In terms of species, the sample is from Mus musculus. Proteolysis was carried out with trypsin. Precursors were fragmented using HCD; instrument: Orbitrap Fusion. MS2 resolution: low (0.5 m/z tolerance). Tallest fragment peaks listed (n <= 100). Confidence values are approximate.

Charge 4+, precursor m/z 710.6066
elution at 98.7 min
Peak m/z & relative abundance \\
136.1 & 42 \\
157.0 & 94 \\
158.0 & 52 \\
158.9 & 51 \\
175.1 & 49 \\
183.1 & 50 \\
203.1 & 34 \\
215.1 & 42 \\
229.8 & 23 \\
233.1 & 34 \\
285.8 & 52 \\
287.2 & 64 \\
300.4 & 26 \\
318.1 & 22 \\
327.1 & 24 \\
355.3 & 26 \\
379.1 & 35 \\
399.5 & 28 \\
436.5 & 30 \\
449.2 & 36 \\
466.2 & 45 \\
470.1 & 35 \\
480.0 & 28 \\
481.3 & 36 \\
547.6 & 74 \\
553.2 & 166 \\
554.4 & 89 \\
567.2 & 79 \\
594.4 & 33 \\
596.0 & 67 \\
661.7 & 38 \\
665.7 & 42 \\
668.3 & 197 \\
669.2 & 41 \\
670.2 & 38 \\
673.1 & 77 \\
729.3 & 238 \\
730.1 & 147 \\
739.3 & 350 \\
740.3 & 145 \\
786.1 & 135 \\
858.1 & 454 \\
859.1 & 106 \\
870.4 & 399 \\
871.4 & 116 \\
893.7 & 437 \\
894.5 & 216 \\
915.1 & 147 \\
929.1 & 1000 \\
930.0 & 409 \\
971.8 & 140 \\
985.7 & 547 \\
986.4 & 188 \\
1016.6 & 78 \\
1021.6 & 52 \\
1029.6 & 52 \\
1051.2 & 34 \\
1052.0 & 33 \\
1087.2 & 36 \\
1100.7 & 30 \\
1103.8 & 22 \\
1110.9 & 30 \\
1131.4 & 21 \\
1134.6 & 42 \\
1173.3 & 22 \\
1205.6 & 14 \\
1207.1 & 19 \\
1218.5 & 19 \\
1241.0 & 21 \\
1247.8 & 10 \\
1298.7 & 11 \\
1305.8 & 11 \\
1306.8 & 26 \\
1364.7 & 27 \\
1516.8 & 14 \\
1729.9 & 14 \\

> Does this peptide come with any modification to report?
The answer is no.

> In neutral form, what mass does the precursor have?
The neutral mass is 2838.397 Da, from (m/z − 1.00728) × 4.

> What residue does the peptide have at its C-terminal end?
Arginine (R).

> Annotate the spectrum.
* 157.0 = y1-18
* 175.1 = y1
* 379.1 = y3
* 449.2 = y4-17
* 466.2 = y4
* 553.2 = y5
* 668.3 = y6
* 669.2 = y6 13C
* 673.1 = b11^2+
* 729.3 = b12^2+
* 739.3 = y7
* 740.3 = y7 13C
* 786.1 = b13^2+
* 858.1 = b15^2+
* 870.4 = y8
* 871.4 = y8 13C
* 893.7 = b16^2+
* 929.1 = b17^2+
* 985.7 = b18^2+
* 1051.2 = b19^2+
* 1364.7 = y14-18

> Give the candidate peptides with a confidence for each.
FRPSLEERLESIISGAALMADSSCTR (prob. 99%)

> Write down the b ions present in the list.
b11, b12, b13, b15, b16, b17, b18 and b19.

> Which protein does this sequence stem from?
Catenin alpha-1 (Ctnna1, P26231), residues 301 to 326 (shared; other genes: 1).

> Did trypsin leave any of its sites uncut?
Missed cleavages: 1; C-terminal to R8.